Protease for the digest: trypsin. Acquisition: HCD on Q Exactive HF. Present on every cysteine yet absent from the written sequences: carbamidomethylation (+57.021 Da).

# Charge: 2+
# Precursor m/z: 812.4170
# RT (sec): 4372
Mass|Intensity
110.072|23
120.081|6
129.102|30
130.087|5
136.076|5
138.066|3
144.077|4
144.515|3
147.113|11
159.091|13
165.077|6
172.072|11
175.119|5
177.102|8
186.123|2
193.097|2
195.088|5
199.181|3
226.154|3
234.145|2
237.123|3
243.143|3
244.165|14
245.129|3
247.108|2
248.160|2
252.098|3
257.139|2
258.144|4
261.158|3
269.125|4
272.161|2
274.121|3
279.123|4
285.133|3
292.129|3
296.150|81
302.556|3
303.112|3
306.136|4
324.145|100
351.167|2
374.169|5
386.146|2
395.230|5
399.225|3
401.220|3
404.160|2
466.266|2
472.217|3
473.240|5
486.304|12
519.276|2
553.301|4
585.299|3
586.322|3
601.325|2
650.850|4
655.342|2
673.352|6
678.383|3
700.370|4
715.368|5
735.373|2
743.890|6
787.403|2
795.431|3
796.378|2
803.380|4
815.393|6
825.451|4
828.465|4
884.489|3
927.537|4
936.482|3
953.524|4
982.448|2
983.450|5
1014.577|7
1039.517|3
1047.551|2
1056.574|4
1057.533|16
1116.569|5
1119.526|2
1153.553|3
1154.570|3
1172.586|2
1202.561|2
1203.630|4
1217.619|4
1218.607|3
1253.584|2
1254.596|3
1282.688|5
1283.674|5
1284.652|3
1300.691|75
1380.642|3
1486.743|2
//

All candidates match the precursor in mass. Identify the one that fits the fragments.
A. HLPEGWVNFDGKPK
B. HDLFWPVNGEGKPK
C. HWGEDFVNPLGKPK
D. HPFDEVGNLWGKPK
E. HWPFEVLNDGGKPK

E (HWPFEVLNDGGKPK). Matched b and y ions stand at 5 for A, 7 for B, 8 for C, 5 for D and 16 for E.

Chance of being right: 0.99
Peaks accounted for: 110.072 -> imm. H, 120.081 -> imm. F, 129.102 -> y1-H2O, 130.087 -> y1-NH3, 147.113 -> y1, 159.091 -> imm. W, 186.123 -> GK internal, 226.154 -> y2-H2O, 244.165 -> y2, 245.129 -> PF internal, 296.150 -> a2, 306.136 -> b2-H2O, 324.145 -> b2, 374.169 -> PFE internal, 473.240 -> PFEV internal, 486.304 -> y5, 586.322 -> PFEVL internal, 601.325 -> y6, 650.850 -> y12 2+, 700.370 -> PFEVLN internal, 715.368 -> y7, 735.373 -> y13-NH3 2+, 743.890 -> y13 2+, 796.378 -> b6, 828.465 -> y8, 927.537 -> y9, 1056.574 -> y10, 1203.630 -> y11, 1282.688 -> y12-H2O, 1283.674 -> y12-NH3, 1300.691 -> y12, 1380.642 -> b12, 1486.743 -> y13